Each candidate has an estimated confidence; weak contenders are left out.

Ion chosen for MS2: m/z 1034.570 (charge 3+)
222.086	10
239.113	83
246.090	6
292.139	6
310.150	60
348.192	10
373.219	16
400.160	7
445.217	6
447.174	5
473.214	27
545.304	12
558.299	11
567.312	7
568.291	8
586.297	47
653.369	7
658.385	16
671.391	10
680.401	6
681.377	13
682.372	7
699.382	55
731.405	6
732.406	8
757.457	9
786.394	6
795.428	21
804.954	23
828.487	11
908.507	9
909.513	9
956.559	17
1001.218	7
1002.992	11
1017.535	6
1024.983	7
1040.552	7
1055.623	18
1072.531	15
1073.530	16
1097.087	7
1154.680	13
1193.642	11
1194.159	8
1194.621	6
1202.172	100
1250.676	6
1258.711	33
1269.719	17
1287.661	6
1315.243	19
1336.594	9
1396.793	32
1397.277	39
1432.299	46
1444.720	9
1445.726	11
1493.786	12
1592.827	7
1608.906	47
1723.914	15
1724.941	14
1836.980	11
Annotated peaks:
ion	m/z
y3	373.22
y5	545.30
y6	658.39
y7	757.46
y8	828.49
y9	956.56
y10	1055.62
y11	1154.68
y12	1269.72
y15	1608.91
y15++	804.95
y16	1723.91
y19++	1040.55
y20++	1097.09
y22++	1202.17
y23++	1258.71
y24++	1315.24
y25++	1396.79
y26++	1432.30
b2	239.11
b3	310.15
b4	473.21
b5	586.30
b6	699.38
b8	909.51
b13	1493.79
y22-NH3++	1193.64
b3-H2O	292.14
b5-H2O	568.29
b6-H2O	681.38
a4	445.22
a5	558.30
a6	671.39
AYL internal	348.19
PLLNE internal	567.31
PLLNEI internal	680.40
Suggested sequence: THAYLLPLLNEIDPNKDVVQAVITAPTR (firm)
Calculated mass: 3100.6921 Da | Cleavages seen: 18 of 27 | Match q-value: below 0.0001 | Species: Bacillus atrophaeus | Order taken from the database: T1-H2, P7-L8, N10-I12, P14-K16, T24-A25, P26-R28

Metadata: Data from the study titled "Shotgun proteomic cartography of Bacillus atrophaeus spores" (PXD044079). In terms of species, the sample is from Bacillus atrophaeus ATCC 9372. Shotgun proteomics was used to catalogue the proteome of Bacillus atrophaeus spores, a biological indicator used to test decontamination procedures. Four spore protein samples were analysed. Conditions of this sample: strain: ATCC 9372; material: spores; extract: SDS-PAGE single band, trypsin digest. The sample was digested using trypsin. MS used: Q Exactive HF.